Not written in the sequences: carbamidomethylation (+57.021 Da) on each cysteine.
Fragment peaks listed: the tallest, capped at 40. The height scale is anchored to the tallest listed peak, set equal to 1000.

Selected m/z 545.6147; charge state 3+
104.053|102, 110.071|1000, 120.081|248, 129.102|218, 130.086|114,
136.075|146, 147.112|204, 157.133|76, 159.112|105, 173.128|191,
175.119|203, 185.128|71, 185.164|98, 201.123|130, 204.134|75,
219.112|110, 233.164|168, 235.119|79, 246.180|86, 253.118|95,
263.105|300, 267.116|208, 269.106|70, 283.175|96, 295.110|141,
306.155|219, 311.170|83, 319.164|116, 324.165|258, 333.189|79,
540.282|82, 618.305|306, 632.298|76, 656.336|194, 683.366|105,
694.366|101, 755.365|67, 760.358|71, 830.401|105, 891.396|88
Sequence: SVHPGGVFVHPSGTEK, 90%
Theoretical neutral mass: 1633.8213 Da
Intensity explained: 49%
Cleavages seen: 4 of 15
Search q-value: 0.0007
Measured neutral mass: 1633.822 Da
Peptide ends: one end was not made by the enzyme
Order not fixed by the main ion series: S1-H3, P4-V9, P11-E15
What each peak is: 147.112 y1, 618.305 y6, 755.365 y7, 656.336 y13++, 324.165 b3, 129.102 y1-H2O, 130.086 y1-NH3, 306.155 b3-H2O, 159.112 a2, 235.119 internal-HP, 311.170 internal-PGGV, 110.071 immonium H, 120.081 immonium F

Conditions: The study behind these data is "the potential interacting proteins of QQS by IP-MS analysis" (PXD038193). Species of origin: Arabidopsis thaliana. Anthers at flower stages 12-15 were collected; proteins were immunoprecipitated via the FLAG or GFP tag and analysed by LC-MS/MS on an LTQ instrument. The sample: material: anthers; time: flower stage 12-15; genotype: QQS overexpression (35S:QQS-Flag); extract: anti-FLAG immunoprecipitation. The sample was digested using trypsin. Data were collected with HCD fragmentation on LTQ.